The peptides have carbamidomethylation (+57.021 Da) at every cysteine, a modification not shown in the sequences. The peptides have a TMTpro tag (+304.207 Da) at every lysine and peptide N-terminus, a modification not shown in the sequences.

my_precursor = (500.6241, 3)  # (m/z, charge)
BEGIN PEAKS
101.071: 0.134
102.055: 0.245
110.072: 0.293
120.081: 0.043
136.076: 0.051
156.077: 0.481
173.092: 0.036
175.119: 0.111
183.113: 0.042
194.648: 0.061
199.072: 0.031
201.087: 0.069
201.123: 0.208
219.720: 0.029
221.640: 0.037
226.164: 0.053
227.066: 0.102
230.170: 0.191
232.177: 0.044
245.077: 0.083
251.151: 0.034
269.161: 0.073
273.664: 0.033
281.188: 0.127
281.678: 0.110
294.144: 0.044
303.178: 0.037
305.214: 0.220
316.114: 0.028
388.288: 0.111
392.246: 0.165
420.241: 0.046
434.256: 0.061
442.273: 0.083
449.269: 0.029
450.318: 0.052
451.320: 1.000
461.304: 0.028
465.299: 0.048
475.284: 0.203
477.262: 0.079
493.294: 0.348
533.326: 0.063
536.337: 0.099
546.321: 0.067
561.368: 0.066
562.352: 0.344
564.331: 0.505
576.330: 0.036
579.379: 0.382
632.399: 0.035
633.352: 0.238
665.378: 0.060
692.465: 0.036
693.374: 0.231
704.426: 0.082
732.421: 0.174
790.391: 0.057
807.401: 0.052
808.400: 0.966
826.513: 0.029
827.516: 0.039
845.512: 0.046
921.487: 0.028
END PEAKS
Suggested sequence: STAEDLQK (confidence 0.99)
PTMs: only the fixed ones; Formula: C52[13C]14H112N12[15N]4O22; Calculated monoisotopic mass: 1498.8488 Da; Intensity explained: 64%; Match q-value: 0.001; Observed mass: 1498.850 Da
Fragment annotation:
BEGIN PEAKS
101.071: 0.134 (Q immonium)
102.055: 0.245 (E immonium)
110.072: 0.293 (?)
120.081: 0.043 (?)
136.076: 0.051 (?)
156.077: 0.481 (?)
173.092: 0.036 (internal TA)
175.119: 0.111 (?)
183.113: 0.042 (?)
194.648: 0.061 (?)
199.072: 0.031 (?)
201.087: 0.069 (internal AE)
201.123: 0.208 (?)
219.720: 0.029 (?)
221.640: 0.037 (?)
226.164: 0.053 (y1²⁺)
227.066: 0.102 (internal ED-H2O)
230.170: 0.191 (?)
232.177: 0.044 (?)
245.077: 0.083 (internal ED)
251.151: 0.034 (?)
269.161: 0.073 (?)
273.664: 0.033 (?)
281.188: 0.127 (?)
281.678: 0.110 (y2-NH3²⁺)
294.144: 0.044 (?)
303.178: 0.037 (?)
305.214: 0.220 (tag ion)
316.114: 0.028 (internal AED)
388.288: 0.111 (?)
392.246: 0.165 (b1)
420.241: 0.046 (?)
434.256: 0.061 (?)
442.273: 0.083 (?)
449.269: 0.029 (?)
450.318: 0.052 (?)
451.320: 1.000 (y1)
461.304: 0.028 (?)
465.299: 0.048 (a2)
475.284: 0.203 (b2-H2O)
477.262: 0.079 (?)
493.294: 0.348 (b2)
533.326: 0.063 (?)
536.337: 0.099 (a3)
546.321: 0.067 (b3-H2O)
561.368: 0.066 (y2-H2O)
562.352: 0.344 (y2-NH3)
564.331: 0.505 (b3)
576.330: 0.036 (?)
579.379: 0.382 (y2)
632.399: 0.035 (?)
633.352: 0.238 (?)
665.378: 0.060 (a4)
692.465: 0.036 (y3)
693.374: 0.231 (b4)
704.426: 0.082 (?)
732.421: 0.174 (?)
790.391: 0.057 (b5-H2O)
807.401: 0.052 (?)
808.400: 0.966 (b5)
826.513: 0.029 (?)
827.516: 0.039 (?)
845.512: 0.046 (?)
921.487: 0.028 (b6)
END PEAKS

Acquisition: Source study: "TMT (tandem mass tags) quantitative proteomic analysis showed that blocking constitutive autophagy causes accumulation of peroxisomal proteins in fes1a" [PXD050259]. The sample analysed here came from Arabidopsis thaliana. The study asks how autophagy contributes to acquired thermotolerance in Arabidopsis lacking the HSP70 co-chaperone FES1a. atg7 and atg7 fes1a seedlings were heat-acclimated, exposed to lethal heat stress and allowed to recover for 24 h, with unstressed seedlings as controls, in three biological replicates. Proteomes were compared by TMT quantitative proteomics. Experimental condition: material: seedlings; medium: MS solid medium. Proteins were subjected to digestion with trypsin. Setup: Q Exactive HF, HCD.